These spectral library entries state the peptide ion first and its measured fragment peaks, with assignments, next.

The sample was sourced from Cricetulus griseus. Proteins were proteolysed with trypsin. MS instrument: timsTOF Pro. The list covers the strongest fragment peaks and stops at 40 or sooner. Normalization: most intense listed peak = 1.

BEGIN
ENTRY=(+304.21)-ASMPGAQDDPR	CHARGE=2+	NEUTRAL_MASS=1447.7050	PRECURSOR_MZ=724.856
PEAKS
[116.070,0.052];[140.084,0.043];[155.086,0.066]
[158.093,0.112] "y1-NH3";[175.121,0.380] "y1";[198.111,0.016]
[201.136,0.014];[223.170,0.034];[226.123,0.013]
[229.156,0.091];[253.243,0.358];[255.142,0.013] "y2-NH3"
[255.252,0.438];[257.256,0.501];[261.273,0.467]
[265.280,0.454];[272.173,0.193] "y2";[273.171,0.016]
[287.152,0.027];[293.214,0.015];[333.150,0.020]
[376.251,0.021] "b1";[463.279,0.021] "b2";[566.341,0.034]
[584.242,0.048];[594.322,0.088] "b3";[676.355,0.014]
[748.386,0.032] "b5";[819.426,0.033] "b6";[947.497,0.015] "b7"
[964.528,0.014];[1014.522,0.014];[1022.436,0.014]
[1177.549,0.112] "b9";[1287.585,0.015];[1288.588,0.021]
[1290.588,0.017];[1292.591,0.082];[1294.604,0.029]
[1448.710,1.000] "p"
END
Est. probability: 99%